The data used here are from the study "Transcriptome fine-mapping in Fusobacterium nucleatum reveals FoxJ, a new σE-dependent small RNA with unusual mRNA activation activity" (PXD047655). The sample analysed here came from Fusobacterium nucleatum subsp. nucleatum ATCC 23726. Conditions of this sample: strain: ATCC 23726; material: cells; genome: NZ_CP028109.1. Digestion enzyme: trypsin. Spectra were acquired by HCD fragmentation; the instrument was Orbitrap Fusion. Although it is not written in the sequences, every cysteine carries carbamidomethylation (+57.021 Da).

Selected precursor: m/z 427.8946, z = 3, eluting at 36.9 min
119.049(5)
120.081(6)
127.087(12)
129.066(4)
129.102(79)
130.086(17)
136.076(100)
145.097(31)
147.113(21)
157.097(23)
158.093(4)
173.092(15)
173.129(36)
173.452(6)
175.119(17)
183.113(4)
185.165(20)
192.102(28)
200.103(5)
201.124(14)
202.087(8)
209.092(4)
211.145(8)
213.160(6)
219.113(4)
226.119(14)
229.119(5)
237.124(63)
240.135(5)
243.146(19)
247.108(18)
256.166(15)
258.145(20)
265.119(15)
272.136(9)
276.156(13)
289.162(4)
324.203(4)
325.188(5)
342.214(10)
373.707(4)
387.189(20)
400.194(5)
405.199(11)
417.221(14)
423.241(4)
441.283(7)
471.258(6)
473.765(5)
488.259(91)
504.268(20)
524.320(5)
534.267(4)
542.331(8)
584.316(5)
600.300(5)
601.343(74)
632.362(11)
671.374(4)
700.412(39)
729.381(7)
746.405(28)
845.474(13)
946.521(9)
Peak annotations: 147.11: y1; 276.16: y2; 405.20: y3; 504.27: y4; 632.36: y5; 746.41: y6; 373.71: y6^2; 845.47: y7; 423.24: y7^2; 946.52: y8; 473.77: y8^2; 173.09: b2; 129.10: y1-H2O; 130.09: y1-NH3; 258.15: y2-H2O; 387.19: y3-H2O; 729.38: y6-NH3; 145.10: a2; 342.21: internal VNK; 441.28: internal VNKV; 471.26: internal NKVE; 136.08: imm Y
Interpretation: ATYTVNKVEEK
Conf.: confident, 99%
Also possible: none close
Mods: none
Chemical formula: C56H92N14O20
Error: +0.6 ppm
Explained intensity: 41%
Bond coverage: 9 of 10
Stretches of unproven order: A1-T2
Likely also present: GVVIAQNR (2+, m/z 428.75): 157.10: b2; 175.12: y1; 256.17: b3; 289.16: y2; 417.22: y3; 488.26: y4; 601.34: y5; 700.41: y6